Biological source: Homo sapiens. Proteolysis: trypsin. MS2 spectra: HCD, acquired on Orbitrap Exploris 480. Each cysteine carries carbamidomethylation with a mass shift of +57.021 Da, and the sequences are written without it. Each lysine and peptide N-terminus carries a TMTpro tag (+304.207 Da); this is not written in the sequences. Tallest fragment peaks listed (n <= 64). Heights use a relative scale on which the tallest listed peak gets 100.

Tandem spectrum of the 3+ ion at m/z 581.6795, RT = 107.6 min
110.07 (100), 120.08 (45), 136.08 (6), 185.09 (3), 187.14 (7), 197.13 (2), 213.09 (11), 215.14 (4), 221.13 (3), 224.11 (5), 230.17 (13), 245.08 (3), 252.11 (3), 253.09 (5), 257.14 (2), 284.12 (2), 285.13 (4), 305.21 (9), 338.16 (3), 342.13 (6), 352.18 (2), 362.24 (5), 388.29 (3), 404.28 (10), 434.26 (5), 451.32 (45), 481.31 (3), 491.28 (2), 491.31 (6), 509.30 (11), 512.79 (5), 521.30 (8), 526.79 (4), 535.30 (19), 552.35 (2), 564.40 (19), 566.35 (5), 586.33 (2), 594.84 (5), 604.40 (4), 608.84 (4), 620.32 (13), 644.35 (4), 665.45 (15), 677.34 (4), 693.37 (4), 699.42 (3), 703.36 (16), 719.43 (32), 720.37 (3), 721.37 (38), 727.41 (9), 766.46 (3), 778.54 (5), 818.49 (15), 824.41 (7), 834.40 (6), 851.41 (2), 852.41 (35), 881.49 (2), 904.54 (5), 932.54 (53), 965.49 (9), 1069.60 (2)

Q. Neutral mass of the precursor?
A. (m/z − 1.00728) × 3 = 1742.017 Da.

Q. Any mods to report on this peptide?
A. Negative.

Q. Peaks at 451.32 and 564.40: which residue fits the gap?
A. The separation is 113.08, consistent with leucine or isoleucine (L/I) at residue mass 113.08.

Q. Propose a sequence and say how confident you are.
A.
* EGETMILTLK [firm, 99%]

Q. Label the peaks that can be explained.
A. {"305.21": "cleaved tag", "434.26": "b1", "451.32": "y1", "491.28": "b2", "564.40": "y2", "620.32": "b3", "665.45": "y3", "693.37": "a4", "703.36": "b4-H2O", "721.37": "b4", "778.54": "y4", "824.41": "a5", "834.40": "b5-H2O", "852.41": "b5", "965.49": "b6"}

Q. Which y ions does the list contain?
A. y1, y2, y3 and y4.

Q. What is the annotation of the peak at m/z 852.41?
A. The peak at m/z 852.41 is assigned to b5, which represents the first 5 residues (EGETM), charge 1+.